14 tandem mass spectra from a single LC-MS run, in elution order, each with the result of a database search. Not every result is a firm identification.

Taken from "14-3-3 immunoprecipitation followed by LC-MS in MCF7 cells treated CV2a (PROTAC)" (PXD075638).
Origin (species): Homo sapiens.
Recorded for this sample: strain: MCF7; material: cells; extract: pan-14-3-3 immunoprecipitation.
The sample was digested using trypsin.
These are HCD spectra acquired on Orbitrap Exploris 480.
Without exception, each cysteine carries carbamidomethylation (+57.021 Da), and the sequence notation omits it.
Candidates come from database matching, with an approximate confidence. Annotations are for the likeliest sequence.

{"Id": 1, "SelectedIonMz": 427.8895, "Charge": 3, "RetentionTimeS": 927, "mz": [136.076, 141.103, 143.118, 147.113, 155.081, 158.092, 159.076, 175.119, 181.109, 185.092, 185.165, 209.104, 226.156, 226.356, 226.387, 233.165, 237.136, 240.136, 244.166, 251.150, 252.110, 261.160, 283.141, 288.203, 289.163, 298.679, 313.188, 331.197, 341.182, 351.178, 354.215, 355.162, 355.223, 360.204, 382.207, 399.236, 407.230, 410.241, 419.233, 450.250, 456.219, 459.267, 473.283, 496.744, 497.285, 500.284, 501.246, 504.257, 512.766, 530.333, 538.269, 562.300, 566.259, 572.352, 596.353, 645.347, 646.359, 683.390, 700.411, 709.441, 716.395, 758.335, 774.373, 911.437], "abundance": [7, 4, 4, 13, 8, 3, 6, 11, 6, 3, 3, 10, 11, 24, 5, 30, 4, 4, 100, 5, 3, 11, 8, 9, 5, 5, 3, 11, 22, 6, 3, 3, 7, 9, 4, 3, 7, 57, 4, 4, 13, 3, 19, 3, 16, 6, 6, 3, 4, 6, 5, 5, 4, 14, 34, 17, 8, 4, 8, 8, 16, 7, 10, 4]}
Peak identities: y1 +R 175.12, y2 +I 288.20, y4 +GN 459.27, y7 +EGE 774.37, y8 +H 911.44, y8++ 456.22, y9++ +L 512.77, y10++ +V 562.30, b2 +SA 159.08, y1-NH3 158.09, y9-NH3++ 504.26, b3-H2O 240.14
Peptide: SAVLHEGEGNIR
Estimated probability: 0.90
Precursor mass error: -0.5 ppm
Intensity explained: 11%
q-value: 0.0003
Source protein: Vacuolar protein sorting-associated protein 41 homolog (VPS41, P49754)
Observed mass: 1280.647 Da

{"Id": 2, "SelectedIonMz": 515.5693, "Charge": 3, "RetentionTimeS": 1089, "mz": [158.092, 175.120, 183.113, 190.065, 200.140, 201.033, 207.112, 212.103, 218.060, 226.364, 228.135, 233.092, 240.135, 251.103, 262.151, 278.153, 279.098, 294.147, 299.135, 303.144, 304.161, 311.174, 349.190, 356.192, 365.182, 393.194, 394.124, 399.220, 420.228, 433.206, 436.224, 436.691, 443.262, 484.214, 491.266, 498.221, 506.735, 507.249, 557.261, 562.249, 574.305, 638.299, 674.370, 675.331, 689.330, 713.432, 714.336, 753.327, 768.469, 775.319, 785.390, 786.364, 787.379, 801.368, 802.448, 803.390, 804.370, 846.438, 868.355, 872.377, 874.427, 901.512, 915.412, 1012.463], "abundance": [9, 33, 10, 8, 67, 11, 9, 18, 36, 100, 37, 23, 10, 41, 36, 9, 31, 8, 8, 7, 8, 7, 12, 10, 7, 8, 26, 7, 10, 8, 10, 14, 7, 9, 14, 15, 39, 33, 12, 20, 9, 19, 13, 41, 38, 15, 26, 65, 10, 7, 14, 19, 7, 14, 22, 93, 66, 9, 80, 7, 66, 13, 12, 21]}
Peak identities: y1 +R 175.12, y2 +S 262.15, y6 714.34, y7 +S 801.37, y8 +N 915.41, y9 +P 1012.46, y9++ 506.74, y10++ +T 557.26, b2 +GC 218.06, y1-NH3 158.09, y9-NH3++ 498.22, a2 190.07
Peptide: GCLTTPNSPSMHSR
Estimated probability: 0.98
Precursor mass error: -0.7 ppm
Intensity explained: 18%
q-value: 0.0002
Source protein: Protein cordon-bleu (COBL, O75128)
Observed mass: 1543.686 Da

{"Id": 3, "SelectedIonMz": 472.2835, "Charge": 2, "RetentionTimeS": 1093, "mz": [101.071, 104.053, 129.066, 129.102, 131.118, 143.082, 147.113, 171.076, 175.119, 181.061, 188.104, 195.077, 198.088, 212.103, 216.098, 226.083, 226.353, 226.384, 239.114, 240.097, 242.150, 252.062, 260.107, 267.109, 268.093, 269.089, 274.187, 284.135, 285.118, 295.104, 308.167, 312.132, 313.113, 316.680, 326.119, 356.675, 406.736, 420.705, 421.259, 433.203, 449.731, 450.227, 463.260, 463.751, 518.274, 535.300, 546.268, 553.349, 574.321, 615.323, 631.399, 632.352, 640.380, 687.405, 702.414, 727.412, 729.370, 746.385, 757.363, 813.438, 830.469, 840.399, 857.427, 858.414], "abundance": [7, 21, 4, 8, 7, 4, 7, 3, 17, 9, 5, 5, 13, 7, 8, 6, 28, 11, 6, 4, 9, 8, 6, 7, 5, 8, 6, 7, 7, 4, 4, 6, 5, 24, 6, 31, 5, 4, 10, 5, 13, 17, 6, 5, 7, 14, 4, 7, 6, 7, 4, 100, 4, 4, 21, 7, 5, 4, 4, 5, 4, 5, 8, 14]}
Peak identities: y1 +K 147.11, y7 702.41, y8 +Q 830.47, b2 +IQ 242.15, y1-H2O 129.10, y8-NH3 813.44, y8-H2O++ 406.74, imm(Q) 101.07
Peptide: IQAATLQAK
Estimated probability: 0.65
Observed mass: 942.552 Da

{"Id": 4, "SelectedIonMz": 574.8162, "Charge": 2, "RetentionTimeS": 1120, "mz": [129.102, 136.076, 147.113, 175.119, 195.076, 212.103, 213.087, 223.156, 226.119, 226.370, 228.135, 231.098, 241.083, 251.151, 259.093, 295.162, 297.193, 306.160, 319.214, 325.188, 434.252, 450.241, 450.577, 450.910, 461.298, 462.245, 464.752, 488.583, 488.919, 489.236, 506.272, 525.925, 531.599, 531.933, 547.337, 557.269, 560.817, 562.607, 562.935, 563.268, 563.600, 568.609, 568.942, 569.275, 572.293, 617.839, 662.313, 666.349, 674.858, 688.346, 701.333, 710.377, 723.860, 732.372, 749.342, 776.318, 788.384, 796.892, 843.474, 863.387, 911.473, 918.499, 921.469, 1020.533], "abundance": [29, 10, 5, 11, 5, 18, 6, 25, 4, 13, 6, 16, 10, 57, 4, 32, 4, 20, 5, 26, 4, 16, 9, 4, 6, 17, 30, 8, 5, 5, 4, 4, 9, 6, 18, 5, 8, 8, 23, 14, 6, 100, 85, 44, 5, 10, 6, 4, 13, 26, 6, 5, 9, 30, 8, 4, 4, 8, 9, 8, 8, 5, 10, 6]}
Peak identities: y1 +R 175.12, y2 +M 306.16, y6 688.35, y9 +GFK 1020.53, b8 843.47
Peptide: KGFKPGLDMR
Estimated probability: 0.90
Precursor mass error: +0.6 ppm
Intensity explained: 8%
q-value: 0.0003
Source protein: Liprin-beta-1 (PPFIBP1, Q86W92)
Observed mass: 1147.618 Da

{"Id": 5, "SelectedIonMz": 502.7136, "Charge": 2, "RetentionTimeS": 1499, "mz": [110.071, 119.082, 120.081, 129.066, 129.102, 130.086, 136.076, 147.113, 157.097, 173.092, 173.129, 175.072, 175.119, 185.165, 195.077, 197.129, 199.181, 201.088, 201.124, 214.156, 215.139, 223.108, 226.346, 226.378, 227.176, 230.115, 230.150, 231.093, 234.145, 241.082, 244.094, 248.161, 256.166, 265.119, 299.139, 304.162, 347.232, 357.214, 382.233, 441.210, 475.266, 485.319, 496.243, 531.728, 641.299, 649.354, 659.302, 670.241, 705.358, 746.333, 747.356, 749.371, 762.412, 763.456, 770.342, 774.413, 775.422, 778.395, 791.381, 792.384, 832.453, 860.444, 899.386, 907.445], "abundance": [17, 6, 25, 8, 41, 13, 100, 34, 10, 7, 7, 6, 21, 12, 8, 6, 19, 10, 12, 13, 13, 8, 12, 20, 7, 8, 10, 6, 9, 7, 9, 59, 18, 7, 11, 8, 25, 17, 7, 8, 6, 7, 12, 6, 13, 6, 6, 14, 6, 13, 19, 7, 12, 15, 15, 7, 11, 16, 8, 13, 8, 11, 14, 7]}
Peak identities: y1 +K 147.11, y2 +S 234.15, y4 +DF 496.24, y5 +Y 659.30, y6 +S 746.33, y1-H2O 129.10, y1-NH3 130.09, y5-H2O 641.30, b2-H2O 241.08, a2 231.09, imm(F) 120.08, imm(Y) 136.08
Peptide: EESYDFSK
Estimated probability: 0.99
Precursor mass error: -0.8 ppm
Intensity explained: 31%
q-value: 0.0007
Source protein: Tight junction protein 2 (TJP2, Q9UDY2)
Observed mass: 1003.413 Da

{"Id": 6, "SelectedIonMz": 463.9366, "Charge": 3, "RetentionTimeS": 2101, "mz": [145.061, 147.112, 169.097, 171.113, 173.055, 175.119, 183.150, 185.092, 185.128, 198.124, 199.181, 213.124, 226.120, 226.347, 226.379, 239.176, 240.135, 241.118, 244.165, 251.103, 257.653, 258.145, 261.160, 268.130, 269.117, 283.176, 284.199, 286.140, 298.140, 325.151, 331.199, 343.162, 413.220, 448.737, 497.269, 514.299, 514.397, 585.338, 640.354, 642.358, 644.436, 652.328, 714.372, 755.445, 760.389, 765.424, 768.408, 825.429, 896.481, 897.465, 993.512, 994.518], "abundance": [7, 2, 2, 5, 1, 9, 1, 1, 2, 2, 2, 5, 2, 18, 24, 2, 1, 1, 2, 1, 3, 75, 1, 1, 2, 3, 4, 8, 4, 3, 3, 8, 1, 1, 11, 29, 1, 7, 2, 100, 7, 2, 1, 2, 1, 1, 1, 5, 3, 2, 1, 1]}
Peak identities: y1 +R 175.12, y5 640.35, y7 +GA 768.41, y8 +G 825.43, y8++ 413.22, y9 +A 896.48, y9++ 448.74, y10 +P 993.51, y10++ 497.27, b2 +VA 171.11, b3 +L 284.20, y10 iso1 994.52
Peptide: VALLPAGGALQHSR
Estimated probability: 0.90
Precursor mass error: -0.6 ppm
Intensity explained: 11%
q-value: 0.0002
Source protein: Insulin receptor substrate 2 (IRS2, Q9Y4H2)
Observed mass: 1388.788 Da

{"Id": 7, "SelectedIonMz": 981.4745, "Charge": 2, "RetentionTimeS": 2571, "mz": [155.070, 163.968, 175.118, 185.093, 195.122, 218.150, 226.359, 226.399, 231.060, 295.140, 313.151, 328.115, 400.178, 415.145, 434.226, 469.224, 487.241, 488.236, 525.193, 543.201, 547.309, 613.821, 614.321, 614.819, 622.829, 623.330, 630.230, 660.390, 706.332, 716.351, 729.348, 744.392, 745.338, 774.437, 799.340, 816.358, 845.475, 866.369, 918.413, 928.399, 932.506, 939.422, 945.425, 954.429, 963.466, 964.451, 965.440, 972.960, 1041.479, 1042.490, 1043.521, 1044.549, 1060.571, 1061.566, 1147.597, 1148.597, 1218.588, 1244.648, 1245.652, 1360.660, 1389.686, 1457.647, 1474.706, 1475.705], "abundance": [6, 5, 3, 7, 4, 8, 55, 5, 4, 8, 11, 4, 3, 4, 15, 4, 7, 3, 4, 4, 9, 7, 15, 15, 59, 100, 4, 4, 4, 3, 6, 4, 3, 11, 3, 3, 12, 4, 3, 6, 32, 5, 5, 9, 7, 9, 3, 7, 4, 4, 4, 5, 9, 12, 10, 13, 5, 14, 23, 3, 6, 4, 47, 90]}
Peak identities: none
Peptide: no confident match
Observed mass: 1960.934 Da

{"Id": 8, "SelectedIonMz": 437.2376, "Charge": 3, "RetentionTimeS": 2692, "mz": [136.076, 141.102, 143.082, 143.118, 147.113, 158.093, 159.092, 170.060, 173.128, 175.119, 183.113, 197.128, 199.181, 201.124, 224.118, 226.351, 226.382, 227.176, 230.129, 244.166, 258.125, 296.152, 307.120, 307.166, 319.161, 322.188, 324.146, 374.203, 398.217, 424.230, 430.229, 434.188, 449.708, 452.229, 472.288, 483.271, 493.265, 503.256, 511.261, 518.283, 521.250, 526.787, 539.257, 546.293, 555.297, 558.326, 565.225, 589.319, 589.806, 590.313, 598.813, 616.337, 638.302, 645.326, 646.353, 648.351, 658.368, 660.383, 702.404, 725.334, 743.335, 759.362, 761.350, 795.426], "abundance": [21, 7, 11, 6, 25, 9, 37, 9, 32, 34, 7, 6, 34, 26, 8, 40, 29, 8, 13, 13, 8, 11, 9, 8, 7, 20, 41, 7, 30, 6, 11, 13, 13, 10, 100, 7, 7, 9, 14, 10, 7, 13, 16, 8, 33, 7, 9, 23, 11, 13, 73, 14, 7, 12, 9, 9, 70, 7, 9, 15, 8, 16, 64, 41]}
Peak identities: y1 +R 175.12, y4 +PLS 472.29, y5 +W 658.37, y6 +H 795.43, y6++ 398.22, y8++ +GL 483.27, y9++ +S 526.79, y10++ +G 555.30, y11++ +S 598.81, b2 +LS 201.12, y1-NH3 158.09, y10-H2O++ 546.29, y11-H2O++ 589.81, b2-H2O 183.11, a2 173.13, int(HW-CO) 296.15, int(HW) 324.15, imm(W) 159.09, y11-H2O++ iso1 590.31
Peptide: LSGSGLHWPLSR
Estimated probability: 0.99
Precursor mass error: -2.2 ppm
Intensity explained: 49%
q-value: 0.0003
Source protein: Histone deacetylase 7 (HDAC7, Q8WUI4)
Observed mass: 1308.691 Da

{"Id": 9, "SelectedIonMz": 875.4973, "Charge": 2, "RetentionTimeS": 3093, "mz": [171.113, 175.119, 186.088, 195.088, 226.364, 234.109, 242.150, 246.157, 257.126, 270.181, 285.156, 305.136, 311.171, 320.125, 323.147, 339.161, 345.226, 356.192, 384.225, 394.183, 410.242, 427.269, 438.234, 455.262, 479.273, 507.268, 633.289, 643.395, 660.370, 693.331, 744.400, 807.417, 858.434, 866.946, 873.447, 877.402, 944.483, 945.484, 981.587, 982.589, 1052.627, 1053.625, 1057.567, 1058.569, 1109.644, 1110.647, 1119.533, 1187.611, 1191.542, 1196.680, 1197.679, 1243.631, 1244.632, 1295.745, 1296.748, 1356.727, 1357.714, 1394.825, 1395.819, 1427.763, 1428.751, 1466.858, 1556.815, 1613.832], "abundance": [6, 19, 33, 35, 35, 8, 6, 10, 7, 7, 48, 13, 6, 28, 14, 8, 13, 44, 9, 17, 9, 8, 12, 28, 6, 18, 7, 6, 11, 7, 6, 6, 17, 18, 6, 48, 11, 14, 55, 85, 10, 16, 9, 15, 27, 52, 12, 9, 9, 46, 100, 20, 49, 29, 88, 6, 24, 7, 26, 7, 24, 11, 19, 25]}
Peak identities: y1 +R 175.12, y2 +A 246.16, y3 +V 345.23, y6 +GQL 643.40, y9 +PLQ 981.59, y10 +A 1052.63, y11 +G 1109.64, y12 +S 1196.68, y13 +V 1295.75, y14 +V 1394.83, b2 +AN 186.09, b3 +V 285.16, b4 +A 356.19, b5 +V 455.26, b5-NH3 438.23, a5 427.27, int(VAV) 270.18, int(NVAV) 384.23, int(APLQ) 410.24
Peptide: ANVAVVSGAPLQGQLVAR
Estimated probability: 0.90
Precursor mass error: -5.5 ppm
Intensity explained: 30%
Observed mass: 1748.980 Da
Probable co-eluting peptide: HGQALGELAEQLEQAR (2+, m/z 875.45): b2 195.09, b3 323.15, b4 394.18, b5 507.27, b7 693.33, y6 744.40, y7 873.45, y8 944.48, y9 1057.57, y11 1243.63

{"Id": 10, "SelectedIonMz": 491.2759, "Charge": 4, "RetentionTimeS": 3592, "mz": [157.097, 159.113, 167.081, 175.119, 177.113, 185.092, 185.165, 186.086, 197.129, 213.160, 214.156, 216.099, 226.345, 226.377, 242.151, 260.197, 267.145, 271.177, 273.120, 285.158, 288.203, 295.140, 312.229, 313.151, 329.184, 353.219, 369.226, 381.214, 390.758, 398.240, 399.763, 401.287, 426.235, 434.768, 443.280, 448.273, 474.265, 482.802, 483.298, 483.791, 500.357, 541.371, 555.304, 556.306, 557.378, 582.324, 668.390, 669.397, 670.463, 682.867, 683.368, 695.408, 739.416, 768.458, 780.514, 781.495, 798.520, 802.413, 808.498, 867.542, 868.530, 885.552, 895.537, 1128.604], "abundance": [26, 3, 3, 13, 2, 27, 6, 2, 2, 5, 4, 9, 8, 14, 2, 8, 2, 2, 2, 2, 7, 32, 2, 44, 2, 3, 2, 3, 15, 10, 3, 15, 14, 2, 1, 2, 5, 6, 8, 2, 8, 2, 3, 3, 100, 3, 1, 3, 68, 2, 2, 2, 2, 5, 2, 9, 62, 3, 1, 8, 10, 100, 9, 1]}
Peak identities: y2 +IK 260.20, y10 1128.60, y12++ +HV 682.87, y13++ +L 739.42, a2 159.11, y12++ iso1 683.37
Peptide: VSGQILHVGGLFHLEDIK
Estimated probability: 0.60
Observed mass: 1961.074 Da
Probable co-eluting peptide: LVVIWPPR (2+, m/z 490.31): y1 175.12, b2 213.16, b3 312.23, y3 369.23, y4 555.30, y5 668.39

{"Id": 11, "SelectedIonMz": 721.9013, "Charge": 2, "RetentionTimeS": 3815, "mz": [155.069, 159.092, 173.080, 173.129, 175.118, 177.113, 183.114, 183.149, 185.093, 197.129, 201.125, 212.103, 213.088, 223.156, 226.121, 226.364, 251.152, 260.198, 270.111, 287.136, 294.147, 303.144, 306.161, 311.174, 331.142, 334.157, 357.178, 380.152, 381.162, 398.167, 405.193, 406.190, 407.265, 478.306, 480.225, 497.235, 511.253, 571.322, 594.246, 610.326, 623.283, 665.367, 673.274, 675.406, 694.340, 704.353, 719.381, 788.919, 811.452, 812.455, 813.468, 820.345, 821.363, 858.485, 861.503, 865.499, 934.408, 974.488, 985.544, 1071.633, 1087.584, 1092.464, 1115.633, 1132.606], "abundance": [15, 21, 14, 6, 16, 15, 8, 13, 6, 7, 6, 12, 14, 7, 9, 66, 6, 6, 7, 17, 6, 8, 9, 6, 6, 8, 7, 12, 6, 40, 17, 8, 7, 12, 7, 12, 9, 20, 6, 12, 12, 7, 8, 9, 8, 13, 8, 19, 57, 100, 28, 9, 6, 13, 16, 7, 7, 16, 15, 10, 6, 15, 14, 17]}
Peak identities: none
Peptide: unassigned
Observed mass: 1441.788 Da

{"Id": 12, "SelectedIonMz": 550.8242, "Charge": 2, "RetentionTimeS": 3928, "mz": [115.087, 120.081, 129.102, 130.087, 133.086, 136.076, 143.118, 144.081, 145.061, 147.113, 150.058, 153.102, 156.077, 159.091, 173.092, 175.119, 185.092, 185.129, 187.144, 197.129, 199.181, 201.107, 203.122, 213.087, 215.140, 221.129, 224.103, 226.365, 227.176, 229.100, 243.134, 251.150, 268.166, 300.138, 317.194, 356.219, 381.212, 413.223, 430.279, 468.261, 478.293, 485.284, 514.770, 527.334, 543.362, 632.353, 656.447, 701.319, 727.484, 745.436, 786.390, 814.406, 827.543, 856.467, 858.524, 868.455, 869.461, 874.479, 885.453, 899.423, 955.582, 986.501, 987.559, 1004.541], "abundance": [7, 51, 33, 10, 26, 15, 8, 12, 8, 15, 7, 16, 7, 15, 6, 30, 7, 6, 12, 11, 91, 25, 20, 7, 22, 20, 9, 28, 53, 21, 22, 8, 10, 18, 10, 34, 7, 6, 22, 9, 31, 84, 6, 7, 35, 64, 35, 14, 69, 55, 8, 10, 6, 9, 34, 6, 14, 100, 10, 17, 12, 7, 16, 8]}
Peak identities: y1 +R 175.12, y4 +PVN 485.28, y5 +F 632.35, y6 +L 745.44, y7 +E 874.48, y8 +L 987.56, b2 +LL 227.18, b3 +E 356.22, y4-NH3 468.26, y7-H2O 856.47, a2 199.18, int(PV) 197.13, int(LE-CO) 215.14, int(LE) 243.13, imm(F) 120.08
Peptide: LLELFPVNR
Estimated probability: 0.90
Precursor mass error: -4.7 ppm
Intensity explained: 47%
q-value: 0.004
Source protein: eIF5-mimic protein 1 (BZW2, Q9Y6E2)
Observed mass: 1099.634 Da
Probable co-eluting peptide: GSPMALLLAAR (2+, m/z 550.32): b2 145.06, y3 317.19, y4 430.28, y5 543.36, y6 656.45, y7 727.48, y8 858.52, y9 955.58

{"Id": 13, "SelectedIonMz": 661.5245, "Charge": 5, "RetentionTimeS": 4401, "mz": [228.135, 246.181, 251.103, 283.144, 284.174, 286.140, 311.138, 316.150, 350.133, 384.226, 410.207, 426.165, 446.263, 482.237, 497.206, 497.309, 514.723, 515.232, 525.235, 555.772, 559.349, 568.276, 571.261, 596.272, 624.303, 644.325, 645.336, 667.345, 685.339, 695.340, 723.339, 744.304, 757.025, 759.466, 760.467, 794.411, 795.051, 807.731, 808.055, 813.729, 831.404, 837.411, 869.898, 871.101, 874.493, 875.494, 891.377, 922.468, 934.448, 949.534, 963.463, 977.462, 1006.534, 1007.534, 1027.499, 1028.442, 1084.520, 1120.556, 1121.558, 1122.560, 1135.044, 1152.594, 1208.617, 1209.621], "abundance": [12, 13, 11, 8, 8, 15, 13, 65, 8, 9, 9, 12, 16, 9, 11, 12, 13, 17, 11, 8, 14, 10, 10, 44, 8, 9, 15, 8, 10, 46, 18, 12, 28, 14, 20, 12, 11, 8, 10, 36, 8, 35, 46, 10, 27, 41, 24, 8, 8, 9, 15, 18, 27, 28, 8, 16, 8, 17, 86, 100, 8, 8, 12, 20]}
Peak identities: y2 +HK 284.17, y4 +AC 515.23, y6 +ND 744.30, y7 +F 891.38, y8 +H 1028.44, y8++ 514.72, y9++ +I 571.26, y14++ 869.90, y16++ +SK 977.46, y18++ +DV 1084.52, y18+++ 723.34, y19++ +T 1135.04, y19+++ 757.03, y21+++ +GL 813.73, y22+++ +A 837.41, b3 +VAD 286.14, b5 +YF 596.27, b6 +V 695.34, b7 +V 794.41, b9 +AG 922.47, a5 568.28, a6 667.35, int(VAG) 228.14, int(ADY) 350.13, int(YFV) 410.21, int(DYF) 426.17, int(ADYF) 497.21, int(DYFV) 525.24
Peptide: VADYFVVAGLTDVSKPLEEEIHFNDACHK
Estimated probability: 0.99
Precursor mass error: -1.7 ppm
Intensity explained: 41%
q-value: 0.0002
Source protein: C-myc promoter-binding protein (DENND4A, Q7Z401)
Observed mass: 3302.586 Da
Probable co-eluting peptide: SLDMDSIIAEVK (2+, m/z 660.84): y2 246.18, b3 316.15, y4 446.26, y5 559.35, y7 759.47, y8 874.49, y10 1120.56

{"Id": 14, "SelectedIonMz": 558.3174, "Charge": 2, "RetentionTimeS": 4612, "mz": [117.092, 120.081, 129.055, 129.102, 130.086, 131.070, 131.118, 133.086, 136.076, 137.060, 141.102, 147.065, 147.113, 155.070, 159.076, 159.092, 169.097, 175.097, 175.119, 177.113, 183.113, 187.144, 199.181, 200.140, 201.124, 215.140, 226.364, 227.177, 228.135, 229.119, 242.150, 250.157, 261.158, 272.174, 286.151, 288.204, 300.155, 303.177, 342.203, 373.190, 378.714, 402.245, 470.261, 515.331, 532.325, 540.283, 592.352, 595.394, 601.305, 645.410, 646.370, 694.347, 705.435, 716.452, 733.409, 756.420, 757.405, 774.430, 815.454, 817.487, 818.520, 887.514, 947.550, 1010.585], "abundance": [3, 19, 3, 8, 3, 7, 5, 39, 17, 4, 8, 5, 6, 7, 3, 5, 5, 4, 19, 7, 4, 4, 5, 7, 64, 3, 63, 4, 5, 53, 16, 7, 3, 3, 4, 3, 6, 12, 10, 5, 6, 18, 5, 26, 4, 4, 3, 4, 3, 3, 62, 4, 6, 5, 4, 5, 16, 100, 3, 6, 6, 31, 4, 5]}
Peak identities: y1 +R 175.12, y2 +Q 303.18, y3 +V 402.25, y4 +L 515.33, y5 +M 646.37, y6 +Q 774.43, y7 +I 887.51, b2 +DL 229.12, b3 +I 342.20, b4 +Q 470.26, b5 +M 601.31, y2-NH3 286.15, y6-NH3 757.41, a2 201.12, int(LI-CO) 199.18, int(VQ-CO) 200.14, int(LI) 227.18, int(VQ) 228.14, int(IQ) 242.15, int(IQM) 373.19
Peptide: DLIQMLVQR
Estimated probability: 0.98
Precursor mass error: +3.0 ppm
Intensity explained: 59%
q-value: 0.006
Source protein: DNA topoisomerase 2-beta (TOP2B, Q02880)
Observed mass: 1114.620 Da